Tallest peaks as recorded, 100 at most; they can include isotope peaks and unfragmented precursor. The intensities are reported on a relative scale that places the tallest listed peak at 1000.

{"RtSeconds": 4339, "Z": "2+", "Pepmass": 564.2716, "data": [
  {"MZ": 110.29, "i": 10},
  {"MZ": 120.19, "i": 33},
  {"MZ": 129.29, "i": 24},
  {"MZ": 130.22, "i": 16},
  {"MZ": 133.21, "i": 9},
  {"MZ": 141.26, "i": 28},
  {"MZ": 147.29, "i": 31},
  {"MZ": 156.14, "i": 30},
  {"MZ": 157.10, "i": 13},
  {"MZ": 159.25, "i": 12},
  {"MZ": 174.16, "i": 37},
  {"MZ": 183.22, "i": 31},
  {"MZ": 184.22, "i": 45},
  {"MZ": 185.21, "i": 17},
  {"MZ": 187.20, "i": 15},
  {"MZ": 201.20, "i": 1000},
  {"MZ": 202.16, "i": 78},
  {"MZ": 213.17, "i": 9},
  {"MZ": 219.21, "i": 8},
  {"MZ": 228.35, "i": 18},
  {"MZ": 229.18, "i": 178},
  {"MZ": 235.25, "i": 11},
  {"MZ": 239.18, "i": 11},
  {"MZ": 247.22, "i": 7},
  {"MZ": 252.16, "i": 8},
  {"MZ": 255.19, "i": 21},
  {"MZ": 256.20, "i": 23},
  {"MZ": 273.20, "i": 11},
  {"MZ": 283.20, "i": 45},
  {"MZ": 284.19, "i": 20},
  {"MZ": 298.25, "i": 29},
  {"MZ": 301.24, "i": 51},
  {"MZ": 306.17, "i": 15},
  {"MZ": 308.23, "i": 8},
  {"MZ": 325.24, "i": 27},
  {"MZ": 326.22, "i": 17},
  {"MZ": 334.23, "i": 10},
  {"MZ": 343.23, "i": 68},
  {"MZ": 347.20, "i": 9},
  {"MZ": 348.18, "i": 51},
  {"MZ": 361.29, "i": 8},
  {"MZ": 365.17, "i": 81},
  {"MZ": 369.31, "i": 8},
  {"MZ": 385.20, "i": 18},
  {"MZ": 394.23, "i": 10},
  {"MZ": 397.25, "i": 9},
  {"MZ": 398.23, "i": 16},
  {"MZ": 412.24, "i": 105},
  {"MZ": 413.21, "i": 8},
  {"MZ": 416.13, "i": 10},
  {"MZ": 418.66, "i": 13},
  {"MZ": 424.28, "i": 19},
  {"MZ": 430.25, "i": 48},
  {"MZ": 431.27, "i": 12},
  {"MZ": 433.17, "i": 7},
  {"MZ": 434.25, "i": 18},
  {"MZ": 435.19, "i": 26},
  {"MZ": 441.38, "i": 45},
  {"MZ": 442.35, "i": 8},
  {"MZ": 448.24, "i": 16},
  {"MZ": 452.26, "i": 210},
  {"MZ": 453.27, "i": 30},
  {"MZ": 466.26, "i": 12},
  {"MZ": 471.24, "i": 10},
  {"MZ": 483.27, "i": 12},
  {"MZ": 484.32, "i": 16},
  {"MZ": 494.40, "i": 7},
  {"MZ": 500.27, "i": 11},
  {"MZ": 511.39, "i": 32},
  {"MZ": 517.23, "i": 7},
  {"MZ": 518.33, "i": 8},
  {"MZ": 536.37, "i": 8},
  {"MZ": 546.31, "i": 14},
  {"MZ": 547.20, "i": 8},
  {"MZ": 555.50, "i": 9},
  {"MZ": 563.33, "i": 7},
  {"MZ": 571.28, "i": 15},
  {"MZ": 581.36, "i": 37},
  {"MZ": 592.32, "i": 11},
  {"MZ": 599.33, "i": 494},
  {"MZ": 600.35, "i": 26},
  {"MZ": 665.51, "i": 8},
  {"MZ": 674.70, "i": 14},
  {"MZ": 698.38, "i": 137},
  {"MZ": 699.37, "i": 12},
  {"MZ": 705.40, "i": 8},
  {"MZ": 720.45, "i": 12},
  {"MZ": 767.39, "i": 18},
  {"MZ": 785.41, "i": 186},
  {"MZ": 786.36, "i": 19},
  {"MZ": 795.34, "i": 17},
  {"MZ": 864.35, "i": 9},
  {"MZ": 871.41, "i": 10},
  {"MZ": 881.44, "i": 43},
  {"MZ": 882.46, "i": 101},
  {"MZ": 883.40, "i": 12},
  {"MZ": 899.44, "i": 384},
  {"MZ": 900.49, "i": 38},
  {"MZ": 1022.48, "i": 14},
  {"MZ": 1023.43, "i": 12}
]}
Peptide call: DINSVFSW[Dioxidation]K [highly likely]
Elemental formula: C51H74N12O17
Backbone bonds with an ion: 7 of 8
Measured neutral mass: 1126.529 Da
Stretches of unproven order: D1-I2
Annotation: 120.19 (imm F), 147.29 (y1), 201.20 (a2), 229.18 (b2), 325.24 (b3-H2O), 343.23 (b3), 348.18 (y2-NH3), 365.17 (y2), 412.24 (b4-H2O), 430.25 (b4), 431.27 (b4 iso1), 435.19 (y3-NH3), 452.26 (y3), 453.27 (y3 iso1), 511.39 (b5-H2O), 581.36 (y4-H2O), 599.33 (y4), 600.35 (y4 iso1), 698.38 (y5), 699.37 (y5 iso1), 785.41 (y6), 786.36 (y6 iso1), 881.44 (y7-H2O), 882.46 (y7-NH3), 883.40 (y7-NH3 iso1), 899.44 (y7), 900.49 (y7 iso1)

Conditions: Sample details: organism: Salmonella enterica serovar Typhimurium; material: cells; medium: M9CA medium with glucose. Proteins were cut into peptides with trypsin. Run on Orbitrap Fusion Lumos. Fragments were measured at unit resolution, so match them within 0.5 m/z.